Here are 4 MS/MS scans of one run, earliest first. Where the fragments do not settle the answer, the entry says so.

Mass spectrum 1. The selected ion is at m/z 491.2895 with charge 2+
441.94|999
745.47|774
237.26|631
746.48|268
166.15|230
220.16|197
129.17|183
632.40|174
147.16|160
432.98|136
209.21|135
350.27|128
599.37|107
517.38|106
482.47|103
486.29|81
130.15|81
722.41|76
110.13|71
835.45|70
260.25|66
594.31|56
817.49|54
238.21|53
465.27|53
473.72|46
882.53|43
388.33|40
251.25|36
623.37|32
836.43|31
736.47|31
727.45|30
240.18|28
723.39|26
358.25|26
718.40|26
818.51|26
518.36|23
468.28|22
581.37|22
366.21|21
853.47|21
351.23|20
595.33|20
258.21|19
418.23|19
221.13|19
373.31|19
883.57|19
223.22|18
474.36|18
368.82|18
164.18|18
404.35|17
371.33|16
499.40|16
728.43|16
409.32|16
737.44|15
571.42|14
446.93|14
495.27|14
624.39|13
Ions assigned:
- b(7), 835.45
- y(6)-H2O, 727.45
- y(6)-NH3, 728.43
Putative peptide: VHLDEKIK
Match confidence: 60%
Other candidates: none of these, 40%

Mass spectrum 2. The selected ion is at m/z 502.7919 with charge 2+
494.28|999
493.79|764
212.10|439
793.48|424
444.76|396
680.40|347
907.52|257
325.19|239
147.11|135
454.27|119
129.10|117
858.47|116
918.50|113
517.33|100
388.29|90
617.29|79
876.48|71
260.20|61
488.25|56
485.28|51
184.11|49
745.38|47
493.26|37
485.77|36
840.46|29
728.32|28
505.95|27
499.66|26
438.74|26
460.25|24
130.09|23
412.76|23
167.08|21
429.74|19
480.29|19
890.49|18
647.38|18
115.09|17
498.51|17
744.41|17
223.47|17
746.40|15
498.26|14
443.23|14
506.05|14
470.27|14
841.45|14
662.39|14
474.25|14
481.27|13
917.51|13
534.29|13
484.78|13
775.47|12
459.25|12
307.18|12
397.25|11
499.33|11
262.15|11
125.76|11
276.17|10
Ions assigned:
- y(1) +K, 147.11
- y(2) +L, 260.20
- y(3) +K, 388.29
- y(4) +E, 517.33
- y(5) +Y, 680.40
- y(6) +L, 793.48
- y(6)++, 397.25
- y(7) +N, 907.52
- y(7)++, 454.27
- b(2) +PN, 212.10
- b(3) +L, 325.19
- b(4) +Y, 488.25
- b(5) +E, 617.29
- b(6) +K, 745.38
- b(7) +L, 858.47
- b(7)++, 429.74
- y(1)-H2O, 129.10
- y(1)-NH3, 130.09
- y(4)-H2O, 499.33
- y(5)-H2O, 662.39
- y(6)-H2O, 775.47
- y(7)-NH3, 890.49
- b(3)-H2O, 307.18
- b(7)-H2O, 840.46
- a(2), 184.11
- precursor-H2O++, 493.79
- precursor-NH3++, 494.28
- internal LYEK, 534.29
Putative peptide: PNLYEKLK
Match confidence: 99%

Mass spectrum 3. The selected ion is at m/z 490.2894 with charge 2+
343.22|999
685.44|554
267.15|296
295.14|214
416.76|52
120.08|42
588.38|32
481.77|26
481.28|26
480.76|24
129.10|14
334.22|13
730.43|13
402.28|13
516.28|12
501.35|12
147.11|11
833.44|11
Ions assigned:
- y(1) +K, 147.11
- y(3) +VR, 402.28
- y(4) +V, 501.35
- y(5) +S, 588.38
- y(6) +P, 685.44
- y(6)++, 343.22
- y(7)++ +F, 416.76
- b(2) +FF, 295.14
- y(1)-H2O, 129.10
- y(6)-H2O++, 334.22
- a(2), 267.15
- precursor-NH3++, 481.77
- immonium F, 120.08
Putative peptide: FFPSVVRK
Match confidence: 99%

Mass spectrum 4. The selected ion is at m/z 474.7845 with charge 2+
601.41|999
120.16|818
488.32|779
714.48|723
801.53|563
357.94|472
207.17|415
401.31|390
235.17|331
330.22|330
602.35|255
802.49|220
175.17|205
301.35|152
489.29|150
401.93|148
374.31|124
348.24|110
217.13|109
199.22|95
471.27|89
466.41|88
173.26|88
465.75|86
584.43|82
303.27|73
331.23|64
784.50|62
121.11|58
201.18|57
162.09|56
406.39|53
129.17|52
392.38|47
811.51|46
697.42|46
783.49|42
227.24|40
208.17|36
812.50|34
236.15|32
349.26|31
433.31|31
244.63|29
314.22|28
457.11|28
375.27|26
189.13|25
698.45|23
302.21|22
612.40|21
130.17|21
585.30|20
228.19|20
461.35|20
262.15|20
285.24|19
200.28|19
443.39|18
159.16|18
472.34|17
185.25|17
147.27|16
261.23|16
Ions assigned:
- y(4)-NH3, 471.27
- y(6)-NH3, 697.42
- y(7)-H2O, 783.49
Putative peptide: FSLLNAKR
Match confidence: 60%
Other candidates: none of these, 40%

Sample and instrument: Sample conditions: run type: standard. The peptide ions were fragmented by HCD. Origin: chemical peptide synthesis.